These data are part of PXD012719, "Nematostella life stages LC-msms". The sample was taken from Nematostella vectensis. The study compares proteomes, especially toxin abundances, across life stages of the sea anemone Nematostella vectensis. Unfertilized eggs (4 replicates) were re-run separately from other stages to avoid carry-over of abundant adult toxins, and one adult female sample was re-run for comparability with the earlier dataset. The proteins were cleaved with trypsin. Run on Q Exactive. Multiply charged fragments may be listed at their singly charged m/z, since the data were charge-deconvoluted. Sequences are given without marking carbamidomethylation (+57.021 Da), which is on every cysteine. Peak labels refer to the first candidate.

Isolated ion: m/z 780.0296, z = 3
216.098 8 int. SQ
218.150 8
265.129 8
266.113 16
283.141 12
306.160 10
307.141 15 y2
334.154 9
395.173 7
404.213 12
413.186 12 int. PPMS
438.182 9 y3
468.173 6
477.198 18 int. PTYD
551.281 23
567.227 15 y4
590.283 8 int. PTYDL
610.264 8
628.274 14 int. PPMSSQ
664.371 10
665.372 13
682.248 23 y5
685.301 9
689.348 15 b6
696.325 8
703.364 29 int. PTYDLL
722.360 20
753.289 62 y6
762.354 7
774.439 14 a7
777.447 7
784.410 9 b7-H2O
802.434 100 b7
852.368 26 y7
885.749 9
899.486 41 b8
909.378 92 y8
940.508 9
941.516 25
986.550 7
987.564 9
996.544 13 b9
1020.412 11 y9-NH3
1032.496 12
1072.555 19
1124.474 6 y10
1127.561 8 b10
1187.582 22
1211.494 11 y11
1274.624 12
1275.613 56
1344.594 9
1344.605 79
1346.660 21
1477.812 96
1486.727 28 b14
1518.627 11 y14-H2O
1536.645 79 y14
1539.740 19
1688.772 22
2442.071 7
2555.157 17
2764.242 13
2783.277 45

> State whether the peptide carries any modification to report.
No modification to report.

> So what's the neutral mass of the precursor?
Applying (m/z − 1.00728) × 3 yields 2337.067 Da.

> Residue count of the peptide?
21 residues.

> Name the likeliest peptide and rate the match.
- VPTYDLLPPMSSQGVADEMCK - 99%

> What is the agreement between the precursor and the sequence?
The error is -0.9 ppm relative to the theoretical m/z of 780.0303.